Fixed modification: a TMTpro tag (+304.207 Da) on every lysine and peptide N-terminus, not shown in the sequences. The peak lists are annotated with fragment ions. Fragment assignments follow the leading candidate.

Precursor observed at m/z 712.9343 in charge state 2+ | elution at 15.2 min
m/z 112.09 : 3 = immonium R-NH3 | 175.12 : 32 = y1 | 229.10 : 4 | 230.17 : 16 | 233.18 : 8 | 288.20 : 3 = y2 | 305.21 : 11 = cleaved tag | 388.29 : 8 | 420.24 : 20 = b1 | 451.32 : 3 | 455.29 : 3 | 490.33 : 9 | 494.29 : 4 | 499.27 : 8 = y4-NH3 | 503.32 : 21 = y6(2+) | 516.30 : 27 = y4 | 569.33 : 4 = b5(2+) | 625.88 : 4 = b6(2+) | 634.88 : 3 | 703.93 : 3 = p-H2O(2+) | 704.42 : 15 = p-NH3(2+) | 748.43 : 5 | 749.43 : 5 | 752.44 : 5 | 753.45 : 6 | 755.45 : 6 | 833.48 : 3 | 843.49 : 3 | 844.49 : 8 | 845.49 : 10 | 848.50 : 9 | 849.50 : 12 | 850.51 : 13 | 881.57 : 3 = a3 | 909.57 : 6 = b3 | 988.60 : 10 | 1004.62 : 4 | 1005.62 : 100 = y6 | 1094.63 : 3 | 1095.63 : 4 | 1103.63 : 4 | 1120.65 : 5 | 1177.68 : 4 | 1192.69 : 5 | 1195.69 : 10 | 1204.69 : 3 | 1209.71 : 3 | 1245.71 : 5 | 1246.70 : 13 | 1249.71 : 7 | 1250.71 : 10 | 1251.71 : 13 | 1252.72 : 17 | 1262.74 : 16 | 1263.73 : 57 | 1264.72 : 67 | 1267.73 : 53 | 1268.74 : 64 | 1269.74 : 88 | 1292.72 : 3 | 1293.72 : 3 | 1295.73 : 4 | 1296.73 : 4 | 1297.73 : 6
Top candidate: DGKPMLR
Conf.: leaning

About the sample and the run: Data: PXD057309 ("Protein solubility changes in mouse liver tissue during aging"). Species: Mus musculus. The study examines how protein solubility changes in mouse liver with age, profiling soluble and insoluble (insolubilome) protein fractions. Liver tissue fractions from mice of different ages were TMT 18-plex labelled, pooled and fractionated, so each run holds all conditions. The sample: run type: fraction series; material: liver; fraction: 48. The enzyme used for digestion was trypsin. Instrument: Orbitrap Exploris 480 (fragmentation by HCD).